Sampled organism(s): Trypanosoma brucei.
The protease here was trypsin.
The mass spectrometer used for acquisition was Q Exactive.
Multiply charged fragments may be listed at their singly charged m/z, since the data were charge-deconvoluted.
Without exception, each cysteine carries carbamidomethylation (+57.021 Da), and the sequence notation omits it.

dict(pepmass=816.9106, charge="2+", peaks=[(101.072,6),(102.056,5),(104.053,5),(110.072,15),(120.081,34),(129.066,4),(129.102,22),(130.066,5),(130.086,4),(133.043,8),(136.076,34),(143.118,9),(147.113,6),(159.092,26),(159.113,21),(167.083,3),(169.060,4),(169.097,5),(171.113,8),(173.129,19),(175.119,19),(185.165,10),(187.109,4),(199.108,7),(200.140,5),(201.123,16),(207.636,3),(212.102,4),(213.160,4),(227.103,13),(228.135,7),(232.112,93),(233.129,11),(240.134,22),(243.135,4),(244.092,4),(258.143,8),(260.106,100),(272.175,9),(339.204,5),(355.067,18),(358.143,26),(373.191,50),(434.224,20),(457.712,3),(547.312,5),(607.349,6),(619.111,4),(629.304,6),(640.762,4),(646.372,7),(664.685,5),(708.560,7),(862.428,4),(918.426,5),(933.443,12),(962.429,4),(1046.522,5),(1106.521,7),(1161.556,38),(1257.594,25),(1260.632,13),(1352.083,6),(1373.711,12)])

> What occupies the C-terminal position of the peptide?
Lysine, K.

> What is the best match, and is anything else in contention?
1. CVLVDIDGDVIEASK (99%)

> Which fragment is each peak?
102.056 = immonium E; 129.102 = y1-H2O+; 130.086 = y1-NH3+; 133.043 = a1+; 147.113 = y1+; 185.165 = int(VL-CO); 213.160 = int(VL); 232.112 = a2+; 243.135 = int(IE); 260.106 = b2+; 373.191 = b3+; 434.224 = y4+; 547.312 = y5+; 646.372 = y6+; 933.443 = y9+; 1046.522 = y10+; 1161.556 = y11+; 1260.632 = y12+; 1373.711 = y13+